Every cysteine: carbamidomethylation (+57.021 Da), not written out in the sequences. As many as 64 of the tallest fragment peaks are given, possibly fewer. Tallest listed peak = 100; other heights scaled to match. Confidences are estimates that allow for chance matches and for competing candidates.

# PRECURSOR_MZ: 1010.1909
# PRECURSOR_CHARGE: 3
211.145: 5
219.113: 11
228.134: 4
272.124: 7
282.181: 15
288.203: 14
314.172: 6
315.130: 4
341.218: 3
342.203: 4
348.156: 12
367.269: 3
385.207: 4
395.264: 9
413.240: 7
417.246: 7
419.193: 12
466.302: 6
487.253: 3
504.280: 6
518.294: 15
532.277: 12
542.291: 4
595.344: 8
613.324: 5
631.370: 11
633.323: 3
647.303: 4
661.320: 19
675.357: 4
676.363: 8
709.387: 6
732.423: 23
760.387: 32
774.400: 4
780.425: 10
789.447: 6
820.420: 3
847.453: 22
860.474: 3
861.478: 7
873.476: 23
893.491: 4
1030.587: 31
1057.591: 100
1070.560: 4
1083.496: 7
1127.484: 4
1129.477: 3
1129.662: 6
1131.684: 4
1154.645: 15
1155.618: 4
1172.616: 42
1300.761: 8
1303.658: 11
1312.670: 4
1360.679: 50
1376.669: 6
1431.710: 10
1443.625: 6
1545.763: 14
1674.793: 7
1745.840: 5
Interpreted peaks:
ion	m/z
y2	288.203
y3	417.246
y4	518.294
y6	732.423
y7	847.453
y9	1057.591
y10	1172.616
y11	1303.658
y12	1360.679
y13	1431.710
y14	1545.763
y15	1674.793
y16	1745.840
b2	219.113
b3	348.156
b4	419.193
b5	532.277
b6	661.320
b7	760.387
b8	873.476
a5	504.280
a6	633.323
internal PI	211.145
internal AEA	272.124
internal EAL	314.172
internal AEN	315.130
internal LEV	342.203
internal AEAL	385.207
internal ALEV	413.240
Possible identities:
  FAEALEVIP[Oxidation]LALAENAGMDPIDTLTELR (highly likely, 95%)
Chemical formula: C134H218N32O45S
Calculated monoisotopic mass: 3027.5475 Da
Error: +1.1 ppm
Bonds covered: 20 of 27
Protein's organism: Nitrososphaera viennensis
Precursor neutral mass: 3027.551 Da

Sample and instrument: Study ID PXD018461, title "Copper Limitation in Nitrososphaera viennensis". The sample analysed here came from Nitrososphaera viennensis EN76. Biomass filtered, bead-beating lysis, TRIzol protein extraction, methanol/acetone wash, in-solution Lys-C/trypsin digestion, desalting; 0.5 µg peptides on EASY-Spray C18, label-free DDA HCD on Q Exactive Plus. Sample details: strain: EN76; material: cells; treatment: copper limitation (TETA chelator); time: 13 days; extract: TRIzol protein extract. Proteolytic enzyme: trypsin. Which instrument? Q Exactive Plus. Note that fragments of known charge are reported as if singly charged.